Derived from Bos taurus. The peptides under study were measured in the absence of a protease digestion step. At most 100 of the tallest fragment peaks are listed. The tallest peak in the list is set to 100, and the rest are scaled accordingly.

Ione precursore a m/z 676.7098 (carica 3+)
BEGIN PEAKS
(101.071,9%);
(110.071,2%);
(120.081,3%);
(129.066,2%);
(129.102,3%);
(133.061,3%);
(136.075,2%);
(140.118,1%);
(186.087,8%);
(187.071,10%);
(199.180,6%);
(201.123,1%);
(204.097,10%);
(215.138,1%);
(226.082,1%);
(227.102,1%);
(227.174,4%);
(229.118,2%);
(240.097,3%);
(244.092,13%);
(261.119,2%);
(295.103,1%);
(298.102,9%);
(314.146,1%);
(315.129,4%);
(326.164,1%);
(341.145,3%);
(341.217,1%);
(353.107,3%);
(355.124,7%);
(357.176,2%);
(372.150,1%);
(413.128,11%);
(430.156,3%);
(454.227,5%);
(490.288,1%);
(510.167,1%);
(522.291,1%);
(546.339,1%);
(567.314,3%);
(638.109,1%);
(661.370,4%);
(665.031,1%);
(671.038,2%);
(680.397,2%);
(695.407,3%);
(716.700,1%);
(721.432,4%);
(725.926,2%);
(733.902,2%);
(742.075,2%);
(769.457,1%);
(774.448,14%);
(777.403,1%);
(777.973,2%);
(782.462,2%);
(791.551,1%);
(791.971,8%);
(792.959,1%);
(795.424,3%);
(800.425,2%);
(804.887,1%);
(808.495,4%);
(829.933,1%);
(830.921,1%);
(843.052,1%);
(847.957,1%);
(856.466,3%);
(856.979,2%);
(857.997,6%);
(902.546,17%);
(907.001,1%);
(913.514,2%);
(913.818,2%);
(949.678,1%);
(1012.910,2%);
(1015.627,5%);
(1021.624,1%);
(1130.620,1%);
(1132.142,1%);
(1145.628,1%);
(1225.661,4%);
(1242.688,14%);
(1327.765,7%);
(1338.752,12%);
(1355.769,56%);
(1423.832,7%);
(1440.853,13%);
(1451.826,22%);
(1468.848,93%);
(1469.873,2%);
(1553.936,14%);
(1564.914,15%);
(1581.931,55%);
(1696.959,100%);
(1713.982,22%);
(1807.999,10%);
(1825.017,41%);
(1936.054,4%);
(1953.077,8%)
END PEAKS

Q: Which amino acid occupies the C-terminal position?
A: Glycine [G].

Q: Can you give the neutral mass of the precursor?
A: A neutral mass of 2027.108 Da follows from (m/z − 1.00728) × 3.

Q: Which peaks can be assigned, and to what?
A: 1696.959: b14; 1468.848: b12; 1355.769: b11; 1581.931: b13; 1825.017: b15; 1451.826: b12-17; 902.546: b7; 1564.914: b13-17; 1242.688: b10; 774.448: b6; 1553.936: a13; 244.092: internal EN; 1440.853: a12; 204.097: y2; 1807.999: b15-17; 187.071: y2-17; 101.071: Imm-Q; 186.087: y2-18; 1953.077: b16; 1327.765: a11; 199.180: a2; 454.227: internal PENL; 227.174: b2; 1225.661: b10-17; 1936.054: b16-17; 315.129: y3-17; 661.370: b5; 567.314: internal PENLL; 430.156: y4-17; 341.145: internal PEN; 229.118: internal DL; 671.038: prec-17^3; 136.075: Imm-Y; 357.176: internal ENL; 680.397: internal PENLLI; 782.462: b13-18^2; 725.926: b12-18^2; 546.339: b4; 314.146: y3-18; 341.217: internal NLL; 372.150: internal DQQ; 227.102: internal PE; 226.082: internal EN-18; 201.123: internal DL-28

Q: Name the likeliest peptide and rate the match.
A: LIYRDLKPENLLIDQQG 99%

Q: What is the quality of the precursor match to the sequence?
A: From the calculated m/z, 676.7090, an error of +1.2 ppm follows.

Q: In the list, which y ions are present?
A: y2.

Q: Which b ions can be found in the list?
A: b2, b4, b5, b6, b7, b10, b11, b12, b13, b14, b15 and b16.